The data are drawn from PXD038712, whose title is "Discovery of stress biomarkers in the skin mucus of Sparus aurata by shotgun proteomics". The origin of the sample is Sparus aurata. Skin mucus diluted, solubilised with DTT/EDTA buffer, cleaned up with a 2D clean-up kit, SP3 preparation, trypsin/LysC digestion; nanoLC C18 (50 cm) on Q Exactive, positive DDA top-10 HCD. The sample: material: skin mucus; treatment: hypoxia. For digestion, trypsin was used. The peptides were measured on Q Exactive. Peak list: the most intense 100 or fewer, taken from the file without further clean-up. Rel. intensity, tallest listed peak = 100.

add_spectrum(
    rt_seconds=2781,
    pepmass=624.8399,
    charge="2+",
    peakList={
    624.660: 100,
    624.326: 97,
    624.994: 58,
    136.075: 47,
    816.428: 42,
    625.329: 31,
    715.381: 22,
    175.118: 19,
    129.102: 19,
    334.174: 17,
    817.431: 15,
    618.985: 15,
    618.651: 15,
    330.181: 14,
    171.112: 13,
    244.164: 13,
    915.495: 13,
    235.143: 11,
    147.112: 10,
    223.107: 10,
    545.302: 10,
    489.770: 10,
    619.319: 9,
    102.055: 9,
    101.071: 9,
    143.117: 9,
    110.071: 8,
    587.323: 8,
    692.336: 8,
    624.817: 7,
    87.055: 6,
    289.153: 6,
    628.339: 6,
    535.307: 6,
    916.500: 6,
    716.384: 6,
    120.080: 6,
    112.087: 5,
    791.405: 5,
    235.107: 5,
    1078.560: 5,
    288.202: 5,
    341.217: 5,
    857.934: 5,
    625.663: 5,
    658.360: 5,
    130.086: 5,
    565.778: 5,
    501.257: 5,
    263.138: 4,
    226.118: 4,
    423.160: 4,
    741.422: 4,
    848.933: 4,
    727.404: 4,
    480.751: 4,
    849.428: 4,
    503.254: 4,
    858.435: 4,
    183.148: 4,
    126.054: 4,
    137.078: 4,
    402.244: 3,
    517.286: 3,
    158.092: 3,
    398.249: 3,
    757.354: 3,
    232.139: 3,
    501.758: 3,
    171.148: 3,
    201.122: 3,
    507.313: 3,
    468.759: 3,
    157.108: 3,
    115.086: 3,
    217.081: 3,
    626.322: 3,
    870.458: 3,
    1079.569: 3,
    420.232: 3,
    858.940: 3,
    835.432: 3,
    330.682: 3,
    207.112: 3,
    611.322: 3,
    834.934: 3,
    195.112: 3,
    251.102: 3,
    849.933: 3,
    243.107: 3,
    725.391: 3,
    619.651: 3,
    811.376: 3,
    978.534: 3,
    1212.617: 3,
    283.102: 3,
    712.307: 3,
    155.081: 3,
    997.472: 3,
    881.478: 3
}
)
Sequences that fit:
  VAYVTGAGQGIGR: 0.99
Modifications: none
Formula: C54H89N17O17
Theoretical neutral mass: 1247.6622 Da
Precursor mass error: +2.4 ppm
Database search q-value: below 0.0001
Taxon: Sparus aurata
Residues the ladder does not order: V1-A2, G8-Q9, G10-I11
Annotated peaks:
101.071	immonium Q
112.087	immonium R-NH3
136.075	immonium Y
137.078	immonium Y isotope
143.117	a2+
157.108	y1-H2O+
158.092	y1-NH3+
171.112	b2+
175.118	y1+
232.139	y2+
243.107	int GQG
334.174	b3+
402.244	y4+
587.323	y6+
658.360	y7+
715.381	y8+
716.384	y8+ isotope
816.428	y9+
817.431	y9+ isotope
915.495	y10+
916.500	y10+ isotope
1078.560	y11+
1079.569	y11+ isotope
Likely interfering peptide: RLQLTEENLDRAQER (3+, m/z 624.33): b3+ 398.249, y4+ 503.254, b6+ 741.422, b7+ 870.458, b10+ 1212.617